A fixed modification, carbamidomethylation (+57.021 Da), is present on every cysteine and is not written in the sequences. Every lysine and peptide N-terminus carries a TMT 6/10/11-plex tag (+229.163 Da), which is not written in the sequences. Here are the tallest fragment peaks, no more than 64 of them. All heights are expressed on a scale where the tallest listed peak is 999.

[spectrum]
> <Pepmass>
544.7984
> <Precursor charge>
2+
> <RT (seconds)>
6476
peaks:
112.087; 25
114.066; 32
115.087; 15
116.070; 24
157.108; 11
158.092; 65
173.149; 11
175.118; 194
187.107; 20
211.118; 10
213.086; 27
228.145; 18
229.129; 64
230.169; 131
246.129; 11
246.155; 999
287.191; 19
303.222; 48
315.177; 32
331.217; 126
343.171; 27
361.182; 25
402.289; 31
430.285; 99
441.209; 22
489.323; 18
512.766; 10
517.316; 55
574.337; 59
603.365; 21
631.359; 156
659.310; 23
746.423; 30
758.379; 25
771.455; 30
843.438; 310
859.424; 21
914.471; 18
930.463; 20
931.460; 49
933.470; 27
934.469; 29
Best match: TVSGGPN[+0.9840]AR
Match confidence: 0.99
Elemental formula: C42[13C]4H78N13[15N]O16 | Protein's organism: Chlamydomonas reinhardtii | Neutral mass: 1087.582 Da | Residues whose order the peaks leave open: none
Peak annotations: y2 (246.155); b7 (843.438); y1 (175.118); b5 (631.359); whole tag (230.169); b1 (331.217); b2 (430.285); y1-NH3 (158.092); y2-NH3 (229.129); b4 (574.337); b3 (517.316); a1 (303.222); a2 (402.289); PN[+0.9840] internal (213.086); y3-H2O (343.171); y3 (361.182); y8 (758.379); R-NH3 immonium (112.087); y7 (659.310); y4-NH3 (441.209); a5 (603.365); VS internal (187.107); b8 (914.471); y2-H2O (228.145); a3 (489.323); y1-H2O (157.108)

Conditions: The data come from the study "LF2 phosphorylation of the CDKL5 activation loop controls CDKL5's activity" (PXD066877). The biological source of the sample is Chlamydomonas reinhardtii. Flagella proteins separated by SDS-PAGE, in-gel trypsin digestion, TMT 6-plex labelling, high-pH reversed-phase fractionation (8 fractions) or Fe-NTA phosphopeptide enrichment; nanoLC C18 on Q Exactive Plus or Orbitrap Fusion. Sample conditions: method: TMT 6-plex, Q Exactive Plus. The protease here was trypsin. For these spectra the fragmentation method was HCD.